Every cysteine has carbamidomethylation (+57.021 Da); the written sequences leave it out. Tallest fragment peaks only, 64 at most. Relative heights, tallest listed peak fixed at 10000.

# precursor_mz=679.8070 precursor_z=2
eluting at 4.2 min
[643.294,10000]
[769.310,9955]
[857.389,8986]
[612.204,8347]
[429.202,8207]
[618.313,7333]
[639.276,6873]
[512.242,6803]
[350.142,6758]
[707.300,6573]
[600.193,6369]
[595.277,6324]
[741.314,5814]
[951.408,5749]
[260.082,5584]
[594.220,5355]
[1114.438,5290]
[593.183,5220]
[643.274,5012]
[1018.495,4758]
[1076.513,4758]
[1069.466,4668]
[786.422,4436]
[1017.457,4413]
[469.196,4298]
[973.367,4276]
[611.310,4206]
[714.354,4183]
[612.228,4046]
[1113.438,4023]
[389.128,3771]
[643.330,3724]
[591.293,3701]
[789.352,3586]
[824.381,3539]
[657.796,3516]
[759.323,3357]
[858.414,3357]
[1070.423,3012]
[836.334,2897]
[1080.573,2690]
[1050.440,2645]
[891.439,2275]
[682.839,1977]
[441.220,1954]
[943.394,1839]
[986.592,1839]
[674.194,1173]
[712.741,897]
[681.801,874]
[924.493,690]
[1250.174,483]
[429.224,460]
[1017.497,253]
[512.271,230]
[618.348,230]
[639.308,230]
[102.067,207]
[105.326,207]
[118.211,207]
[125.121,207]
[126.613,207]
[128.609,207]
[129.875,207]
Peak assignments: no assignments
Ranked matches: no peptide assigned
Observed mass: 1357.599 Da

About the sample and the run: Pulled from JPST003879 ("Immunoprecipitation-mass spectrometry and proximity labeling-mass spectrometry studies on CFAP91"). Sample organism: Mus musculus. The study asks which proteins interact with or lie close to the radial spoke 3 protein CFAP91 in mouse testis and sperm. Testis lysates from wild-type mice and from Cfap91 knockout mice rescued with a CFAP91-BioID2-3xFLAG transgene were immunoprecipitated with anti-FLAG. Sperm from the same genotypes were biotin-labelled and streptavidin pull-downs were analysed by LC-MS/MS. The sample: method: nanoLC-MS/MS, timsTOF Pro. The digesting enzyme was trypsin.